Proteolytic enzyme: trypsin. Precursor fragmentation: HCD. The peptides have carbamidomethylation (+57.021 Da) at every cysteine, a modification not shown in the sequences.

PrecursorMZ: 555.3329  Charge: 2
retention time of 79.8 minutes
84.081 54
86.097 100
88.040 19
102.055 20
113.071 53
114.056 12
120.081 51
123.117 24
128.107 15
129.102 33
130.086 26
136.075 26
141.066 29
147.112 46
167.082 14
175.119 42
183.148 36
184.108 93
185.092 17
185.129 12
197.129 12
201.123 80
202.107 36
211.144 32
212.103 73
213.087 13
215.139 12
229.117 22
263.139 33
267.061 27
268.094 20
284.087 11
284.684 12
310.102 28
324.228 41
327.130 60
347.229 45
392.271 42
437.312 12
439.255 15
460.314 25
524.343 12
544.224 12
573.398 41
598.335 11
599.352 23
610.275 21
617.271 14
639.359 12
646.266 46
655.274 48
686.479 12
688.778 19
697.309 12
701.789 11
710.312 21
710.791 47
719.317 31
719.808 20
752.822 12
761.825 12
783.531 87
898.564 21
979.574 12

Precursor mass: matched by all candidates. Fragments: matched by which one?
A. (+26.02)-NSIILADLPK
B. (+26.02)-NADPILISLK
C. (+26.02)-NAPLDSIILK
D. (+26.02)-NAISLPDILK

The answer is B, (+26.02)-NADPILISLK. Matched b and y ions by option: 2 for A, 11 for B, 5 for C and 4 for D.

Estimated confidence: 85%
Identified fragments: 84.081 = immonium K-NH3, 86.097 = immonium L/I, 88.040 = immonium D, 113.071 = a1, 129.102 = y1-H2O, 130.086 = y1-NH3, 141.066 = b1, 147.112 = y1, 183.148 = internal PI-CO, 184.108 = a2, 185.092 = internal DP-CO, 201.123 = internal IS, 211.144 = internal PI, 212.103 = b2, 213.087 = internal DP, 310.102 = b3-NH3, 324.228 = internal PIL, 327.130 = b3, 347.229 = y3, 392.271 = y7^2, 437.312 = internal PILI, 439.255 = internal DPIL, 460.314 = y4, 524.343 = internal PILIS, 573.398 = y5, 686.479 = y6, 783.531 = y7, 898.564 = y8